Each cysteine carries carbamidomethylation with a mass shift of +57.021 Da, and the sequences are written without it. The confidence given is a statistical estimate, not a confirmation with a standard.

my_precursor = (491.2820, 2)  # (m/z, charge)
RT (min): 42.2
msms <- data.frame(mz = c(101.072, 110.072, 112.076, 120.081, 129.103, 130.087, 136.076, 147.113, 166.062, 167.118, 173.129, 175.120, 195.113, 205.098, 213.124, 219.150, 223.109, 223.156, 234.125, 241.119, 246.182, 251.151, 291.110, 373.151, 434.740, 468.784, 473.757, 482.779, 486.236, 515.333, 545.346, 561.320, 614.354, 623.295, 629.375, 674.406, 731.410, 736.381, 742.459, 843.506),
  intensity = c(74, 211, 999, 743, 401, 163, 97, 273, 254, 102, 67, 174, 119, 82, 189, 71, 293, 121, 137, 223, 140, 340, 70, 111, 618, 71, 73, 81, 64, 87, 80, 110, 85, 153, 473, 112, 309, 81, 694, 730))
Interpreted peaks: 147.113 is y1 +K, 246.182 is y2 +V, 545.346 is y4 +WI, 731.410 is y6 +AD, 434.740 is y7 2+ +H, 251.151 is b2 +IH, 623.295 is b5 +ADW, 736.381 is b6 +I, 129.103 is y1-H2O, 130.087 is y1-NH3, 223.156 is a2, 373.151 is ADW internal, 486.236 is ADWI internal, 110.072 is immonium H
Best hit: IHADWIVK, confident, 99%
Formula: C47H72N12O11 | Calculated mass: 980.5444 Da | Precursor mass error: +5.2 ppm | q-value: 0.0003 | Observed mass: 980.549 Da | Residues whose order the peaks leave open: A3-D4

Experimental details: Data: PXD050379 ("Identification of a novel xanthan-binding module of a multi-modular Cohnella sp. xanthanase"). Sample source (organism): Cohnella sp. The sample: strain: 56 VKM B-36720; genome: JAZDQE000000000; material: culture supernatant (secretome); extract: in-gel tryptic digest. Proteins were cut into peptides with trypsin. The spectra come from Q Exactive HF, and fragmentation was by HCD.